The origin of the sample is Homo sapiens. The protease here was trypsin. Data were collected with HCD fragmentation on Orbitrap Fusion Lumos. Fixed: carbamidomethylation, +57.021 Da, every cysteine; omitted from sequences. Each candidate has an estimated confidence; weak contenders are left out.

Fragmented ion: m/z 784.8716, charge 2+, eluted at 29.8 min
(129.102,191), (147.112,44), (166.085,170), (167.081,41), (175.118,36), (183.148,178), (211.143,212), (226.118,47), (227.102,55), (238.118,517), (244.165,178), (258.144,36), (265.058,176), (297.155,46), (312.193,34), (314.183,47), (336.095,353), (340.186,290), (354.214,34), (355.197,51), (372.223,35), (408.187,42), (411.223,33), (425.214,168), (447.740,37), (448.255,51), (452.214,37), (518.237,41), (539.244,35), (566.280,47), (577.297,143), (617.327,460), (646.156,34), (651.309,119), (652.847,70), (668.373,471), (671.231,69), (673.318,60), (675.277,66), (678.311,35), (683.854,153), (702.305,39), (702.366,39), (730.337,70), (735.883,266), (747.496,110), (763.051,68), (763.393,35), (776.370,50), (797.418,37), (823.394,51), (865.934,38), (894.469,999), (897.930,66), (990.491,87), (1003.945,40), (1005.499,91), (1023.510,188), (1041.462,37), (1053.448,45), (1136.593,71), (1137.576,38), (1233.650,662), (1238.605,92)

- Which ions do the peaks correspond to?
  129.102 → y1-18
147.112 → y1
167.081 → b2-98
183.148 → int(PL-28)
211.143 → int(PL)
226.118 → int(QP)
227.102 → int(EP)
238.118 → b3-98
244.165 → y2
265.058 → b2
297.155 → int(AQP)
336.095 → b3
340.186 → int(PLE)
354.214 → y3-18
355.197 → y3-17
372.223 → y3
411.223 → int(APLE)
425.214 → int(PGAAQ)
447.740 → y9^2
448.255 → b5-98
452.214 → int(PEPGA)
566.280 → int(PLEPE)
577.297 → b6-98
617.327 → y12^2
652.847 → y13^2
668.373 → y7
675.277 → b6
735.883 → precursor-98^2
776.370 → precursor-17^2
797.418 → y8
894.469 → y9
1005.499 → y10-18
1023.510 → y10
1136.593 → y11
1233.650 → y12

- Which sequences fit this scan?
  - S[Phospho]PAPLEPEPGAAQPK (99%)